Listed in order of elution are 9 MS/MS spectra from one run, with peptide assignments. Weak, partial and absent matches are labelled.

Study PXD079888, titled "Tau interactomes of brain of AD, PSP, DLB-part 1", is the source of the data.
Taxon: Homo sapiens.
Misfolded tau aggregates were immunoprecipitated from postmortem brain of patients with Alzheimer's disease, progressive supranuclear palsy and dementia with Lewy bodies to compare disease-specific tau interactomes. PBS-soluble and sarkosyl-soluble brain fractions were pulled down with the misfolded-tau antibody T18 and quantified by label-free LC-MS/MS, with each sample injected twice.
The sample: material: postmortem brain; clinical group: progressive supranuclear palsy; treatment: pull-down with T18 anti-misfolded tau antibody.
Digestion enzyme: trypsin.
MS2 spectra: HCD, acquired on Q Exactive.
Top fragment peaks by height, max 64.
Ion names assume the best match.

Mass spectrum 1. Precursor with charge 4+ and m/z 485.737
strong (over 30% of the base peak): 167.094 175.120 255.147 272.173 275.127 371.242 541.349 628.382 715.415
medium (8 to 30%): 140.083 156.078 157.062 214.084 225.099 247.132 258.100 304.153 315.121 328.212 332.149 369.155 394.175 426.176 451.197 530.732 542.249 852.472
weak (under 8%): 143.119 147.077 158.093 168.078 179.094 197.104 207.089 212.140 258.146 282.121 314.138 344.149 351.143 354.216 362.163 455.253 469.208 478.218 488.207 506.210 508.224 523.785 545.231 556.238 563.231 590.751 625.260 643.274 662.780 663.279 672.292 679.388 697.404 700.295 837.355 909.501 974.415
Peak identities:
158.09: y1-NH3
175.12: y1
255.15: y2-NH3
258.15: int. SGI
272.17: y2
354.22: y3-NH3
371.24: y3
541.35: y5
590.75: b11-NH3 2+
628.38: y6
700.30: b13 2+
Sequence: [Formyl]-ETEGADSPRPEDSGIVPR
Confidence in the match: unlikely, 25%
Close rivals: ETEGADS[Formyl]PRPEDSGIVPR, unlikely, 5%; ET[Formyl]EGADSPRPEDSGIVPR, unlikely, 5%
The fragments leave the site open.

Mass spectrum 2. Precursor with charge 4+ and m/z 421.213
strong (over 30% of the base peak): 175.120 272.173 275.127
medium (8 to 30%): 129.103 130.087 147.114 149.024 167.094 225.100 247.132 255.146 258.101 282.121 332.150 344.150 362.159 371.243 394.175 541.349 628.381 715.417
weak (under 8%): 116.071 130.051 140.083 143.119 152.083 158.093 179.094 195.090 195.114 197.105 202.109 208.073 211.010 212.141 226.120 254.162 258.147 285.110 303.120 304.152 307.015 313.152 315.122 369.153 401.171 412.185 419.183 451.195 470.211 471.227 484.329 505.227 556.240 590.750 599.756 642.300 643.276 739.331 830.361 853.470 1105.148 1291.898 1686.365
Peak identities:
158.09: y1-NH3
175.12: y1
254.16: y2-H2O
255.15: y2-NH3
258.15: int. SGI
272.17: y2
371.24: y3
470.21: b9 2+
484.33: y4
541.35: y5
590.75: b12-H2O 2+
599.76: b12 2+
628.38: y6
Sequence: EGADSPRPEDSGIVPR
Confidence in the match: probable, 90%

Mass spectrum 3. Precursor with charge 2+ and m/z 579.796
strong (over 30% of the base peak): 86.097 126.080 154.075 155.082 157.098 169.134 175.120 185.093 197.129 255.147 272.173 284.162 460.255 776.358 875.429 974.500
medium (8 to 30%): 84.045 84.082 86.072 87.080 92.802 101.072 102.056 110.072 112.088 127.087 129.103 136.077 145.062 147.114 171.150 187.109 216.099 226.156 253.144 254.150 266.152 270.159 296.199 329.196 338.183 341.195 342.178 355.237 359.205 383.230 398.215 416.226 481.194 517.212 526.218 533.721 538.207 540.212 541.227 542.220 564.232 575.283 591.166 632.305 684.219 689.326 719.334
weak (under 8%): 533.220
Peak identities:
112.09: Imm-R-NH3
145.06: int. SG
157.10: a2
169.13: int. PV-CO
175.12: y1
185.09: b2
187.11: int. VS
197.13: int. PV
255.15: y2-NH3
266.15: b3-H2O
272.17: y2
284.16: b3
296.20: int. PVV
341.20: y3-H2O
342.18: y3-NH3
355.24: a4
359.21: y3
383.23: b4
460.26: y4
632.31: y5
689.33: y6
776.36: y7
875.43: y8
974.50: y9
Sequence: SPVVSGD[Carbamidomethyl]TSPR
Confidence in the match: likely, 75%

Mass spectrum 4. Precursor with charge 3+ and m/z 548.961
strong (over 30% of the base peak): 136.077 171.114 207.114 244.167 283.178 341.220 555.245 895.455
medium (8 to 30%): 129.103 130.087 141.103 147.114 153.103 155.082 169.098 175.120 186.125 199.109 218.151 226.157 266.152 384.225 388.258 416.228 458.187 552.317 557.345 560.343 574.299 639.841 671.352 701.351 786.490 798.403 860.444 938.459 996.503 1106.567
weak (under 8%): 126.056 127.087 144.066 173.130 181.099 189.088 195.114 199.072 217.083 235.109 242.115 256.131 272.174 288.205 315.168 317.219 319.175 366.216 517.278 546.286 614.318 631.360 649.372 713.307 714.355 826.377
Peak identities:
129.10: y1-H2O
130.09: y1-NH3
141.10: int. PA-CO
147.11: y1
169.10: int. PA
171.11: y3 2+
181.10: b2-H2O
195.11: int. PP
199.11: b2
226.16: y2-H2O
244.17: y2
266.15: int. PPA
283.18: int. PK[Carbamidomethyl]
341.22: y3
366.22: int. PK[Carbamidomethyl]T-H2O
384.23: int. PK[Carbamidomethyl]T
458.19: int. PSSGE
552.32: int. PAPK[Carbamidomethyl]T
555.25: int. PPSSGE
614.32: y6
631.36: b6-H2O
639.84: y12 2+
649.37: b6
701.35: y7
798.40: y8
895.46: y9
996.50: y10
Sequence: TPPAPK[Carbamidomethyl]TPPSSGEPPK
Confidence in the match: likely, 65%
Close rivals: [Carbamidomethyl]-TPPAPKTPPSSGEPPK, unlikely, 5%
The fragments leave the site open.

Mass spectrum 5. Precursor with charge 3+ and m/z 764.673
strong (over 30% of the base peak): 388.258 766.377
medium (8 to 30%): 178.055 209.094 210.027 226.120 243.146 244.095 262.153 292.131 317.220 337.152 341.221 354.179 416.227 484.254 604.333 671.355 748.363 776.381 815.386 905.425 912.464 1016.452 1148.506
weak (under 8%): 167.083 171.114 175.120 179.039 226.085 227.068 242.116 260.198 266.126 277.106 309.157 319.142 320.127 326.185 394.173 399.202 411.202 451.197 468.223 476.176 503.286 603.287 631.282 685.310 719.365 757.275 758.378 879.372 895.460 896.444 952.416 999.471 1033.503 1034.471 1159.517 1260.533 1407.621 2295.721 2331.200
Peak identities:
209.09: b2-NH3
226.12: b2
244.10: int. DAG
260.20: y2
317.22: y3
326.19: a3
337.15: b3-NH3
354.18: b3
388.26: y4
394.17: b4-NH3
411.20: b4
451.20: b5-NH3
468.22: b5
503.29: y5
604.33: y6
631.28: b6
719.37: y7
758.38: y8-H2O
776.38: y8
879.37: b8
905.43: y9
1016.45: y10-NH3
1148.51: y11
Sequence: KD[Dehydrated]QGGYTM[Oxidation]HQDQEGDTDAGLK
Confidence in the match: probable, 90%

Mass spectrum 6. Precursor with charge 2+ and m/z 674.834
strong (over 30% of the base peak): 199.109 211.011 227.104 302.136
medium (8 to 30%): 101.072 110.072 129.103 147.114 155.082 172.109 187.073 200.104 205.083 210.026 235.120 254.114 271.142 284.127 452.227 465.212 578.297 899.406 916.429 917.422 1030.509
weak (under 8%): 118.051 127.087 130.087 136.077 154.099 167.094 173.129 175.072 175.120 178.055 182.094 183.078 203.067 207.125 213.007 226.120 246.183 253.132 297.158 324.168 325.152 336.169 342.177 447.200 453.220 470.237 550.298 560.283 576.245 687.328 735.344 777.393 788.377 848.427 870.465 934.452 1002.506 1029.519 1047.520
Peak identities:
101.07: a1
110.07: Imm-H
172.11: a2
182.09: b2-H2O
183.08: b2-NH3
187.07: y2-H2O
199.11: int. PE-CO
200.10: b2
205.08: y2
207.13: int. PH-CO
226.12: int. QP
227.10: int. PE
235.12: int. PH
253.13: b3-H2O
254.11: b3-NH3
271.14: b3
284.13: y3-H2O
297.16: int. AQP
302.14: y3
324.17: b4-H2O
325.15: b4-NH3
336.17: int. PHT
342.18: b4
452.23: b5-H2O
465.21: int. PHTE
470.24: b5
578.30: int. PHTEI
687.33: b7-NH3
788.38: b8-NH3
916.43: b9-H2O
917.42: b9-NH3
934.45: b9
1029.52: b10-H2O
1030.51: b10-NH3
1047.52: b10
Sequence: QAAAQPHTEIPEG
Confidence in the match: confident, 99%

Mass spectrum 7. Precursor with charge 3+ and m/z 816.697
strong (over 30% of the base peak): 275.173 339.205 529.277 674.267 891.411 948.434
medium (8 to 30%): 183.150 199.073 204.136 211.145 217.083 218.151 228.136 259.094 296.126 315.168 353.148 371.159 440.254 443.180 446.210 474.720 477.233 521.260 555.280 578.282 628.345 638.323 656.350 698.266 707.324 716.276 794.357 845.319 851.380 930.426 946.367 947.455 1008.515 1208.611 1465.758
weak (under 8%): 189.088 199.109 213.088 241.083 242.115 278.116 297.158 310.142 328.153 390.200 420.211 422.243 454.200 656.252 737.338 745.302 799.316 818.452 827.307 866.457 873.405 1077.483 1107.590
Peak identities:
189.09: a2
199.07: b2-H2O
204.14: y1
217.08: b2
242.12: int. PGS
275.17: y2
296.13: b3-H2O
310.14: int. PTE-H2O
328.15: int. PTE
339.21: int. PLQ
371.16: int. EPGS
390.20: y3
440.25: int. PLQT
443.18: int. PTED
474.72: y9 2+
477.23: y4
555.28: b5
578.28: y5
638.32: b6-H2O
707.32: y6
794.36: y7
851.38: y8
930.43: y9-H2O
948.43: y9
1077.48: y10
Sequence: ESPLQTPTEDGSEEPGSETSDAK[Carbamidomethyl]
Confidence in the match: possible, 60%
Close rivals: ESPLQTPTEDGSEEPGSETSD[Carbamidomethyl]AK, unlikely, 15%
The fragments leave the site open.

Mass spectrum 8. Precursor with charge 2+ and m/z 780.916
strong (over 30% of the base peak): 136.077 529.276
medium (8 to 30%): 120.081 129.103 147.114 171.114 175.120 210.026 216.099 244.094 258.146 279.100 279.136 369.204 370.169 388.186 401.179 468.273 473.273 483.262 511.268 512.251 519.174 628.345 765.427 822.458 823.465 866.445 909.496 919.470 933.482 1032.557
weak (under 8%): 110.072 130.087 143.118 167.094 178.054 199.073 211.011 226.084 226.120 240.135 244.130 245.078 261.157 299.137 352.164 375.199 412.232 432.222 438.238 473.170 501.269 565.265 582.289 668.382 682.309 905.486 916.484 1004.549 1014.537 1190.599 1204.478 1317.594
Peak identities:
110.07: Imm-H
129.10: y1-H2O
130.09: y1-NH3
143.12: a2
147.11: y1
171.11: b2
240.14: b3-H2O
244.13: y2-NH3
258.15: b3
261.16: y2
375.20: y4
432.22: y5
438.24: int. LD[Dehydrated]NI
512.25: y6-NH3
529.28: y6
565.27: b6-NH3
582.29: b6
628.35: y7
866.45: y9
905.49: a9
933.48: b9
1014.54: b10-H2O
1032.56: b10
1190.60: y12
Sequence: IGSLD[Dehydrated]NITHVPGGGNK
Confidence in the match: probable, 85%

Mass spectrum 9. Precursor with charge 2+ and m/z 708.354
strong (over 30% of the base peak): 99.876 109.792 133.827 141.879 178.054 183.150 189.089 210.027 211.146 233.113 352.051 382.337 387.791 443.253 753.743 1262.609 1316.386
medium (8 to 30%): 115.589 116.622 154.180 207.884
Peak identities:
189.09: b2
233.11: y2
443.25: y4
Sequence: STPTAEDVTAPLVD
Confidence in the match: possible, 60%